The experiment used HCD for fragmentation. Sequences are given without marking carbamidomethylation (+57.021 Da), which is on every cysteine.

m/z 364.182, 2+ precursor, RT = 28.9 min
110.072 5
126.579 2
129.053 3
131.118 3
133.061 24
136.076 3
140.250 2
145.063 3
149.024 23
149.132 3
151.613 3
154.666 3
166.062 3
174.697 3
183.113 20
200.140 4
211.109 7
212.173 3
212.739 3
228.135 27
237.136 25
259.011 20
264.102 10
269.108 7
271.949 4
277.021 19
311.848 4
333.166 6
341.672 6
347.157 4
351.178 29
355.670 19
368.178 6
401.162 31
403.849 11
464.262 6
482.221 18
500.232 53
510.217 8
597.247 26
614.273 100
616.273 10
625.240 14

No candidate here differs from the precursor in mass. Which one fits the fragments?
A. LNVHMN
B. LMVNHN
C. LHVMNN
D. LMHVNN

LNVHMN, option A. b and y ions matched in the spectrum: 7 for A, 2 for B, 2 for C and 2 for D.

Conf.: secure, 98%
Labelled peaks: 110.072 imm H; 133.061 y(1); 200.140 a(2); 211.109 b(2)-NH3; 228.135 b(2); 237.136 int(VH); 264.102 y(2); 269.108 int(HM); 351.178 int(NVH); 355.670 p-NH3++; 368.178 int(VHM); 401.162 y(3); 464.262 b(4); 482.221 y(4)-H2O; 500.232 y(4); 597.247 y(5)-NH3; 614.273 y(5)